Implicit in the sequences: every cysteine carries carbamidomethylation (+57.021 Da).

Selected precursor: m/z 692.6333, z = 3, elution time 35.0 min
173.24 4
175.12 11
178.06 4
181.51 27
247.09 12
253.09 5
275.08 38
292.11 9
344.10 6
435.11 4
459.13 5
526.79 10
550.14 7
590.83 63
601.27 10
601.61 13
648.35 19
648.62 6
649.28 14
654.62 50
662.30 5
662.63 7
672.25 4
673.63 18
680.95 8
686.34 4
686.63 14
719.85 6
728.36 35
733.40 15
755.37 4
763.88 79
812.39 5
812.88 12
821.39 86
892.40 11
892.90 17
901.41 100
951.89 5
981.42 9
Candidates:
  GGCCDACDKYRGPSFGIR (firm)
Formula: C84H130N28O28S3; Precursor error: +0.4 ppm; Protein: Uncharacterized protein (CHLRE_08g358561v5, A0A2K3DGA2); Protein positions: 183-200; Taxon: Chlamydomonas reinhardtii; Observed mass: 2074.878 Da
Explained peaks:
* 175.12 = y(1)
* 247.09 = a(3)
* 275.08 = b(3)
* 435.11 = b(4)
* 526.79 = y(9) 2+
* 550.14 = b(5)
* 590.83 = y(10) 2+
* 601.27 = y(15) 3+
* 601.61 = y(15) 3+ iso1
* 648.35 = y(11) 2+
* 654.62 = y(16) 3+
* 672.25 = b(11) 2+
* 673.63 = y(17) 3+
* 686.63 = precursor-H2O 3+
* 719.85 = y(12)-NH3 2+
* 728.36 = y(12) 2+
* 733.40 = y(7)
* 755.37 = y(13)-NH3 2+
* 763.88 = y(13) 2+
* 812.39 = y(14)-H2O 2+
* 812.88 = y(14)-NH3 2+
* 821.39 = y(14) 2+
* 892.40 = y(15)-H2O 2+
* 892.90 = y(15)-NH3 2+
* 901.41 = y(15) 2+
* 981.42 = y(16) 2+

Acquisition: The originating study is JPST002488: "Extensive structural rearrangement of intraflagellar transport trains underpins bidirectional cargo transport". Taxonomy: Chlamydomonas reinhardtii. Experimental condition: strain: CC-4422 (dhc1b-3, mt+); genotype: dhc1b-3 temperature-sensitive dynein-2 heavy chain mutant; material: cilia; treatment: 34 °C for 10 hours, in situ DSSO cross-linking; medium: Tris-acetate-phosphate (TAP); extract: DSSO cross-linked peptides, size exclusion chromatography fraction; fraction: SEC B12. For digestion, trypsin was used. MS used: Orbitrap Eclipse.